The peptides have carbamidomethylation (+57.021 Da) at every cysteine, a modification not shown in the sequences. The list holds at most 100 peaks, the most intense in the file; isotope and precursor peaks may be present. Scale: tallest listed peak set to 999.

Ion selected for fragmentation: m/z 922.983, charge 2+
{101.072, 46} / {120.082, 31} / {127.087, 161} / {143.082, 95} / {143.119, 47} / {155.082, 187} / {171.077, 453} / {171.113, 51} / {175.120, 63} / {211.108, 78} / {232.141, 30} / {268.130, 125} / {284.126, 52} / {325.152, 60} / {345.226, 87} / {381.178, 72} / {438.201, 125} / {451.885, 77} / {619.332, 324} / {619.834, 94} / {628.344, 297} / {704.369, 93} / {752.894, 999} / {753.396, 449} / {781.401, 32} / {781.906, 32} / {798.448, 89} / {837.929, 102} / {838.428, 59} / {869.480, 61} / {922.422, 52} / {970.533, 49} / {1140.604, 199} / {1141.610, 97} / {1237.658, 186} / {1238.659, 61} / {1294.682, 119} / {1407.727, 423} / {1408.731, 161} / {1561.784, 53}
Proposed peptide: GIP(+15.99)GPP(+15.99)GPP(+15.99)GTAGLPGELGR
Match confidence: 75%
Other candidates: nothing close
Observed mass: 1843.951 Da
Ions assigned:
752.894,y16^2
171.077,P(+15.99)G internal
753.396,y16^2 isotope
1407.727,y15
619.332,y13^2
628.344,y6
1140.604,y12
155.082,GP internal
1237.658,y13
127.087,GP-CO internal
1408.731,y15 isotope
268.130,P(+15.99)GP internal
438.201,P(+15.99)GPP(+15.99)G internal
1294.682,y14
837.929,y18^2
1141.610,y12 isotope
143.082,P(+15.99)G-CO internal
619.834,y13^2 isotope
704.369,y15^2
798.448,y8
345.226,y3
211.108,PP(+15.99) internal
381.178,P(+15.99)GPP(+15.99) internal
175.120,y1
1238.659,y13 isotope
869.480,y9
325.152,GPP(+15.99)G internal
838.428,y18^2 isotope
284.126,PGE internal
171.113,b2
970.533,y10
143.119,a2
781.401,y17^2
781.906,y17^2 isotope
232.141,y2

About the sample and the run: The sample is from Homo sapiens. Sample details: material: articular cartilage; extract: middle zone. Enzymatic digestion was performed using trypsin. The mass spectrometer was Q Exactive.